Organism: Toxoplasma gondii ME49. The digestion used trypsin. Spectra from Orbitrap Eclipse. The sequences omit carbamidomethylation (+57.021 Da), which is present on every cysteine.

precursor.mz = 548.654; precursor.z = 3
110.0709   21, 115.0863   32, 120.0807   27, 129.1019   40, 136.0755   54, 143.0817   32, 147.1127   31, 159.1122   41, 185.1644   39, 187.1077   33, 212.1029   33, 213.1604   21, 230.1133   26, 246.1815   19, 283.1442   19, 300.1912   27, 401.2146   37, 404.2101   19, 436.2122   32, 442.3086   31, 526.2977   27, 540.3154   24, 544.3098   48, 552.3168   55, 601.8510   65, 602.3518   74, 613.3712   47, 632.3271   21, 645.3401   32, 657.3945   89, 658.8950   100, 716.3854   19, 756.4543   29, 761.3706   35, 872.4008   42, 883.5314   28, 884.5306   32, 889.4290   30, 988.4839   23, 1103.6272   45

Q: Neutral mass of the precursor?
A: 1642.940 Da, from (m/z − 1.00728) × 3.

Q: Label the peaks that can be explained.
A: 147.11 [y1 +K] | 246.18 [y2 +V] | 442.31 [y4 +PV] | 883.53 [y8] | 1103.63 [y10 +GY] | 552.32 [y10++] | 601.85 [y11++ +V] | 143.08 [b2 +AA] | 230.11 [b3 +S] | 129.10 [y1-H2O] | 212.10 [b3-H2O] | 115.09 [a2] | 300.19 [internal SVL] | 136.08 [Y immonium] | 602.35 [y11++ 13C] | 884.53 [y8 13C]

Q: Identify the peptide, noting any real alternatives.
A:
  AASVLVGYGQQKPVVK: 0.99

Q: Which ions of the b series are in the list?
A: b2 and b3.

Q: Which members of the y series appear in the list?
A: y1, y2, y4, y8, y10 and y11.

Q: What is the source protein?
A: Uncharacterized protein (TGME49_299250, A0A125YUL4), residues 552 to 567.

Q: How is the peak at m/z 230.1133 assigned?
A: m/z 230.1133 is due to b3, that is, the first 3 residues (AAS), charge 1+.